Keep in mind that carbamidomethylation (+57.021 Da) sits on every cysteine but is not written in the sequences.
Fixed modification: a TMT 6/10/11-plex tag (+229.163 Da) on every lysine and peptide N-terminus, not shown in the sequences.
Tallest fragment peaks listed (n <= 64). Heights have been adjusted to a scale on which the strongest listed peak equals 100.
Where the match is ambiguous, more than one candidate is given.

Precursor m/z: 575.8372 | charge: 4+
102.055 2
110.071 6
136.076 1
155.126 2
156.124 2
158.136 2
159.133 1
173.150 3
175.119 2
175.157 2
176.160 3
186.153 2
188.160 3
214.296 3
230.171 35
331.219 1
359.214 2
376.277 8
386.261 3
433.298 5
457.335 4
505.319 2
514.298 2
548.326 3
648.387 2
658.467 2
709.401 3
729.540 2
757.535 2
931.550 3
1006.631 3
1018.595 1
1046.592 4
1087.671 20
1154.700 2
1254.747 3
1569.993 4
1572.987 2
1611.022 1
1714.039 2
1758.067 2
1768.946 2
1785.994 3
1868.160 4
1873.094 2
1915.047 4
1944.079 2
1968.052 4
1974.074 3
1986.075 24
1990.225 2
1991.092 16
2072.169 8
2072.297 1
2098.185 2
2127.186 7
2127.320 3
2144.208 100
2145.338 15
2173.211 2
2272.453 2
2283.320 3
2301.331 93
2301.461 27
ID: ENSKETFSGKEK
Est. probability: 90%
Also possible: none in contention
Cleavages seen: 5 of 11 | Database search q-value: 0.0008 | Protein: Zinc finger MYM-type protein 4 (ZMYM4, Q5VZL5) | Position in protein: 160-171 | Neutral mass: 2299.320 Da | Stretches of unproven order: N2-E5, T6-F7, S8-K10
What each peak is:
whole tag: 230.171
y1: 376.277
b5: 1046.592
y5: 1006.631
y7: 1254.747
b1: 359.214
Imm-E: 102.055
y2: 505.319
a1: 331.219
a5: 1018.595

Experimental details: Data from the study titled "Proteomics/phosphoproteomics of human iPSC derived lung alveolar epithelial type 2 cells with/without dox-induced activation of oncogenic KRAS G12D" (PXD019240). Taxonomy: Homo sapiens. Experimental condition: strain: iPSC line with NKX2-1 GFP and SFTPC tdTomato reporters; material: iPSC-derived alveolar epithelial type 2 cells; genotype: doxycycline-inducible KRAS G12D in AAVS1; extract: whole proteome; tmt mix: doxycycline vs vehicle. The sample was digested using trypsin. The mass spectrometer used for acquisition was Q Exactive HF-X. Fragment peaks have been charge-reduced to 1+ wherever their charge could be determined.